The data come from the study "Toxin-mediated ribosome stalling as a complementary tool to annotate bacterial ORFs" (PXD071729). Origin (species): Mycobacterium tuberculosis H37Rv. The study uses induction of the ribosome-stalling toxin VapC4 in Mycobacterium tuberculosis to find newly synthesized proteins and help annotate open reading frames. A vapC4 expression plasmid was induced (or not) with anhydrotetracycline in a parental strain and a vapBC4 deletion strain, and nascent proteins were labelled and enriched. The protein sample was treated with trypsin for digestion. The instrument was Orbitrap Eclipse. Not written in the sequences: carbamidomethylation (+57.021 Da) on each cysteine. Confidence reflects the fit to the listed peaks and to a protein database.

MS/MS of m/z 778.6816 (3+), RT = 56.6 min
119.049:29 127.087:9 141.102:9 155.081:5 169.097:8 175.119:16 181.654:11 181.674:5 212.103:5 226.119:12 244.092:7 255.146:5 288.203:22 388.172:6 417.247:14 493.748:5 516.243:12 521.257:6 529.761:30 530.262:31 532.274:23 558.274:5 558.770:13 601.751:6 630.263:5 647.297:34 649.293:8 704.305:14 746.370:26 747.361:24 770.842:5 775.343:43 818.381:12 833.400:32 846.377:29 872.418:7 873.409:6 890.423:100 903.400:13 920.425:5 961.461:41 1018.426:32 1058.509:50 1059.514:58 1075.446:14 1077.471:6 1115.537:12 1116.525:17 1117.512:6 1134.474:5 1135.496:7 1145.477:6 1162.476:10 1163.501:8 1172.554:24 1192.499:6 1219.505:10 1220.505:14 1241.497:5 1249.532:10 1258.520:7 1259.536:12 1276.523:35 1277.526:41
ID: RTEEMGAAGDGSGGPAGSVDDEIR (firm)
Modified residues: none; Chemical formula: C91H148N30O40S; Calculated mass: 2333.0190 Da; Cleavages seen: 19 of 23; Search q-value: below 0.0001; Protein match: GCN5-related N-acetyltransferase (Rv0730, I6XW38); Protein's organism: Mycobacterium tuberculosis; Observed mass: 2333.023 Da
Identified fragments: [(890.423, "y8"), (1059.514, "y10 isotope"), (1058.509, "y10"), (775.343, "b7"), (1277.526, "b14 isotope"), (961.461, "y9"), (1276.523, "b14"), (647.297, "y5"), (833.400, "y7"), (1018.426, "b10"), (530.262, "y10++ isotope"), (529.761, "y10++"), (846.377, "b8"), (746.370, "y6"), (1172.554, "y12"), (532.274, "y4"), (288.203, "y2"), (175.119, "y1"), (1220.505, "b13 isotope"), (1075.446, "b11"), (704.305, "b6"), (417.247, "y3"), (903.400, "b9"), (516.243, "b4"), (818.381, "a8"), (226.119, "internal GPA"), (1115.537, "y11"), (1162.476, "b12"), (1219.505, "b13"), (141.102, "internal PA-CO"), (127.087, "internal GP-CO"), (169.097, "internal PA"), (1258.520, "b14-H2O"), (872.418, "y8-H2O"), (244.092, "internal AGD"), (388.172, "b7++"), (155.081, "internal GP"), (212.103, "internal GGP"), (558.274, "y11++"), (630.263, "b5-NH3")]